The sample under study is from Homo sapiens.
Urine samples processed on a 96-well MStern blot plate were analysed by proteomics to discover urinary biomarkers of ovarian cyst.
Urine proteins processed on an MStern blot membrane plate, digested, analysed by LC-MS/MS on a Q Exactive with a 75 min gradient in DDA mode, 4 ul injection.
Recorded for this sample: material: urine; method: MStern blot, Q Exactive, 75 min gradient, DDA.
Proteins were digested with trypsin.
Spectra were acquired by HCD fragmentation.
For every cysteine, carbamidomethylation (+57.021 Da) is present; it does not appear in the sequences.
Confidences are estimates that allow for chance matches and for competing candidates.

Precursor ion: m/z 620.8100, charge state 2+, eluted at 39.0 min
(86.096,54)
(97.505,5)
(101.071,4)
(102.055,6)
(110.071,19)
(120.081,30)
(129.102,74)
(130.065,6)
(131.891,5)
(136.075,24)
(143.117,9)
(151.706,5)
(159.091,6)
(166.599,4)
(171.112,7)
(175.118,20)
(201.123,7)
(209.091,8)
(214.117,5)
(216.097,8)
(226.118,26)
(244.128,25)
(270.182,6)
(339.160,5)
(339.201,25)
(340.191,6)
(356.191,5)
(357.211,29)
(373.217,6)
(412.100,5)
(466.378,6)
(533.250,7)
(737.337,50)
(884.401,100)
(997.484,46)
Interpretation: DKLFGFCPTR
Confidence in the match: near certain
Theoretical neutral mass: 1239.6070 Da
Error: -1.3 ppm
Share of listed intensity explained: 66%
Bond coverage: 6 of 9
Taxon: Homo sapiens
Peaks accounted for: 86.10 is Imm-L/I, 120.08 is Imm-F, 175.12 is y_1, 226.12 is b_2-H2O, 244.13 is b_2, 339.20 is b_3-H2O, 340.19 is b_3-NH3, 356.19 is y_3-NH3, 357.21 is b_3, 373.22 is y_3, 533.25 is y_4, 737.34 is y_6, 884.40 is y_7, 997.48 is y_8